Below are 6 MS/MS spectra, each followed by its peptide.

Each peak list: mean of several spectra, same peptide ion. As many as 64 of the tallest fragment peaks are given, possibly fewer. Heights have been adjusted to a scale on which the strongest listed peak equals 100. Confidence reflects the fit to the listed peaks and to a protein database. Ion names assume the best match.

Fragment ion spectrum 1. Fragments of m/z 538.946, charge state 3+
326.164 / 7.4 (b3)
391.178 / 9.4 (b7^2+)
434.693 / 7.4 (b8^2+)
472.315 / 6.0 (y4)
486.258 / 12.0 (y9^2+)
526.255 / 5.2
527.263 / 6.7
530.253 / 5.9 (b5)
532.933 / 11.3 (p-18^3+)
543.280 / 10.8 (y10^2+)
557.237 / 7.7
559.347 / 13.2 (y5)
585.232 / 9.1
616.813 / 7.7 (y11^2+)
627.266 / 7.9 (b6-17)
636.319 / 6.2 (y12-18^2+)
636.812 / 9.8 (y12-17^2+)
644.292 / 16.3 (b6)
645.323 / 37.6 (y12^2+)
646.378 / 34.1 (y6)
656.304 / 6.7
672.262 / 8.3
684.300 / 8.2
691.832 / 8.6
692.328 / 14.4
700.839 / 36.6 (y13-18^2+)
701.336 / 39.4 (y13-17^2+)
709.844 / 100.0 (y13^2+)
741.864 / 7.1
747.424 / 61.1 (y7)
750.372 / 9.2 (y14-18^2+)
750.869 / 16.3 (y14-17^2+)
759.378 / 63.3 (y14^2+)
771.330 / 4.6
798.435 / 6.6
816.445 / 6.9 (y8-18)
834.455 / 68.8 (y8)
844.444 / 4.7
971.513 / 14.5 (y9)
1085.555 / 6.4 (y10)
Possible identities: {"PVEGFNHSTSSLLAR": "99%"}
Theoretical neutral mass: 1613.8162 Da | Backbone bonds with an ion: 11 of 14 | Stretches of unproven order: L12-R15

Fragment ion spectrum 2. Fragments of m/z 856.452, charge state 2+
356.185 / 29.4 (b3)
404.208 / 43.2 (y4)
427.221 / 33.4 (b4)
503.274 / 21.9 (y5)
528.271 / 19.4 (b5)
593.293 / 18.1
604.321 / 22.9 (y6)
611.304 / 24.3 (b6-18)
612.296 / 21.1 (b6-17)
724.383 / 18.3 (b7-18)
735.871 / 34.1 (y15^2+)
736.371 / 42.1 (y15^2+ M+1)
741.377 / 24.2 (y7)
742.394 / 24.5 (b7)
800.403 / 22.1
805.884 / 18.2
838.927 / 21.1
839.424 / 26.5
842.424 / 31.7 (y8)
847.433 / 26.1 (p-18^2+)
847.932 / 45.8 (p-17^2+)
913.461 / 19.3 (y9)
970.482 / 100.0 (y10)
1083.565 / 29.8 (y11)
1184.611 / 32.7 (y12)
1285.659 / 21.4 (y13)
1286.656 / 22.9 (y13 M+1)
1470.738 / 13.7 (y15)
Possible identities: {"LQNATTLGATHTVN(deam)AAK": "99%"}
Theoretical neutral mass: 1710.8901 Da | Backbone bonds with an ion: 12 of 16 | Stretches of unproven order: L1-Q2, N14-K17

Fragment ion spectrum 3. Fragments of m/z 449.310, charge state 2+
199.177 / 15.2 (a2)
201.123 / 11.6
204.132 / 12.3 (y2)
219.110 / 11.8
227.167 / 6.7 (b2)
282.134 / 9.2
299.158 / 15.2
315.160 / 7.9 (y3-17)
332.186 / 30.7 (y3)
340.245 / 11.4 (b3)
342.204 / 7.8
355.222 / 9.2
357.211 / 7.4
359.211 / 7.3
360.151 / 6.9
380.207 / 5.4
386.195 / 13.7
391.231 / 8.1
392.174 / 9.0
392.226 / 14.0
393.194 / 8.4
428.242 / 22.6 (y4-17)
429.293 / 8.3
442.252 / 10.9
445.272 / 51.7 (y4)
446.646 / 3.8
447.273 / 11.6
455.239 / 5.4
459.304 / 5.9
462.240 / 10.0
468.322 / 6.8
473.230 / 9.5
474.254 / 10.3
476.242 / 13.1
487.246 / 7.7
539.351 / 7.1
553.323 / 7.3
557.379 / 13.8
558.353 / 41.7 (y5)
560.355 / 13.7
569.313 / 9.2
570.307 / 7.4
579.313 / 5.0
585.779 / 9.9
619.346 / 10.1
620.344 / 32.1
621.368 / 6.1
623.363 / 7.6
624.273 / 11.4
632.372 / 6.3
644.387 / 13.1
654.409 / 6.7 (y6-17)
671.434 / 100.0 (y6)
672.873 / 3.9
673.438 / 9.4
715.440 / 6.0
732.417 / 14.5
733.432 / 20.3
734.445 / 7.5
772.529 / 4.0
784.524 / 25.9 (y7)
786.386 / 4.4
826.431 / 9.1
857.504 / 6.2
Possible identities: {"LILILQGK": "99%"}
Theoretical neutral mass: 896.6059 Da | Backbone bonds with an ion: 6 of 7 | Stretches of unproven order: G7-K8

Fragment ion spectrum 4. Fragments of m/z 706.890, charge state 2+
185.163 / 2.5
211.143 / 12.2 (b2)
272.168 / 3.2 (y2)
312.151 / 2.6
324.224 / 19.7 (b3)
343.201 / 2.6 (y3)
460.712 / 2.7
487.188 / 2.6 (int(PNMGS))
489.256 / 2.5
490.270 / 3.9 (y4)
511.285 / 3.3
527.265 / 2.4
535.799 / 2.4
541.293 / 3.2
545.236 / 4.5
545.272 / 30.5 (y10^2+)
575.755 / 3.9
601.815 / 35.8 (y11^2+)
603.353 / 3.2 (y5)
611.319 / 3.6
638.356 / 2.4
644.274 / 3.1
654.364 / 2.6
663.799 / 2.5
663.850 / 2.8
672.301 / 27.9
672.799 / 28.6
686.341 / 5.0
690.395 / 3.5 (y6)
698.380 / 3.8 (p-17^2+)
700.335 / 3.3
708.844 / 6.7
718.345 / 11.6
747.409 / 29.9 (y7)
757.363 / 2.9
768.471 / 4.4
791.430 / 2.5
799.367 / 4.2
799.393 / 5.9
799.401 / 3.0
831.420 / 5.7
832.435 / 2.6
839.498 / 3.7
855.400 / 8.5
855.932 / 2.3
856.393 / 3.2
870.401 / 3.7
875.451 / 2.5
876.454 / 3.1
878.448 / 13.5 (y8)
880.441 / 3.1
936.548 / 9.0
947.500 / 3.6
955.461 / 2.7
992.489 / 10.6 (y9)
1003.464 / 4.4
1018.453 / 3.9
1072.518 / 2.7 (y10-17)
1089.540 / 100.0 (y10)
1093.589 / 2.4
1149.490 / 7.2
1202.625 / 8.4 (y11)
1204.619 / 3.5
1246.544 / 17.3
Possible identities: {"PLLPNMGSLFAPR": "99%"}
Theoretical neutral mass: 1411.7646 Da | Backbone bonds with an ion: 10 of 12 | Stretches of unproven order: P1-L2, P12-R13

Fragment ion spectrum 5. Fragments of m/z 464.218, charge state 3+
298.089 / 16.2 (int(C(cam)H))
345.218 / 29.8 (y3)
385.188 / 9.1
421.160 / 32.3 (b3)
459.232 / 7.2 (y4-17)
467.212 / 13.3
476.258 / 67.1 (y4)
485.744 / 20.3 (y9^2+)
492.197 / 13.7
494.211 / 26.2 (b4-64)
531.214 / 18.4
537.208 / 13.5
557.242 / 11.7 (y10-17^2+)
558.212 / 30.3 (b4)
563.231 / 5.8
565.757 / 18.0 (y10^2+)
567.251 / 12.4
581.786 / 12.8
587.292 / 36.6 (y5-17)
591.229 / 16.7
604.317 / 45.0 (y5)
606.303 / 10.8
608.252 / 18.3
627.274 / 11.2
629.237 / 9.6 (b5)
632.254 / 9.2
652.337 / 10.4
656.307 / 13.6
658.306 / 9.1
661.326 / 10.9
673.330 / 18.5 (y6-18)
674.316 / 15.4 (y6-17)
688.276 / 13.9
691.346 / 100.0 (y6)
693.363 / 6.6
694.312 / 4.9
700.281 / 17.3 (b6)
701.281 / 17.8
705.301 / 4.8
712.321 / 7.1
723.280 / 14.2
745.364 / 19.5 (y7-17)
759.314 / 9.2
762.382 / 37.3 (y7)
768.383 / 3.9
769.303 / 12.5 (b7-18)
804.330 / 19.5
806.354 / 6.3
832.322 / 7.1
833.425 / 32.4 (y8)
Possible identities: {"M(ox)LC(cam)HAASQMGIR": "99%"}
Theoretical neutral mass: 1389.6315 Da | Backbone bonds with an ion: 8 of 11 | Stretches of unproven order: M1-L2, G10-R12

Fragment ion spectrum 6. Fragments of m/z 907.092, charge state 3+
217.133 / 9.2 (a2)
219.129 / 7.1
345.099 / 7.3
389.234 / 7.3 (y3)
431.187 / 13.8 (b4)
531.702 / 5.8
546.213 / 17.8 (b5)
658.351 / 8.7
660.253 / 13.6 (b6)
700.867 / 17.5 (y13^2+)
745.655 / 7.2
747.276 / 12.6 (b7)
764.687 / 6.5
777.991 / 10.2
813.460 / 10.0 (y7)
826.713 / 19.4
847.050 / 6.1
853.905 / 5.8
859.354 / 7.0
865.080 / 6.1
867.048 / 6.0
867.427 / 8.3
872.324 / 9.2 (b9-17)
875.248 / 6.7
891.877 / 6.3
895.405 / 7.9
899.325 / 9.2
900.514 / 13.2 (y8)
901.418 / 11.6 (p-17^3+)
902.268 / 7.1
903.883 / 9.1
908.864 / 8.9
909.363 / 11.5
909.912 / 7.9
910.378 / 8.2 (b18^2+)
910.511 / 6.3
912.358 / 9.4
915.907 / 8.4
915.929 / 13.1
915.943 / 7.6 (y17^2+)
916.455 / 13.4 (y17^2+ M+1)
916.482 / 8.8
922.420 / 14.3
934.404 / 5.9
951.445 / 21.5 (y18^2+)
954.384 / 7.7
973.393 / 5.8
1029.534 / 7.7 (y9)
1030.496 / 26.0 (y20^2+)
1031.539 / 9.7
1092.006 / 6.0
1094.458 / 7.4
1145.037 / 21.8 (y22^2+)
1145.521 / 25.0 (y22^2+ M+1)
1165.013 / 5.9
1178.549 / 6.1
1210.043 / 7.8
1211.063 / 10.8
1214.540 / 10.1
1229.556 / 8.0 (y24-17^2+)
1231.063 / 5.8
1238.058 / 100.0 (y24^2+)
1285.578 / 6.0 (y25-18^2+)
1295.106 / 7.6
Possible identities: {"MIGEDNSAAVESDGADKESPEVVELK": "90%"}
Theoretical neutral mass: 2718.2542 Da | Backbone bonds with an ion: 12 of 25 | Stretches of unproven order: M1-I2, G3-E4, V10-D13, G14-K17, P20-V23, E24-K26

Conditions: The sample was taken from Zea mays. The method of fragmentation was CID.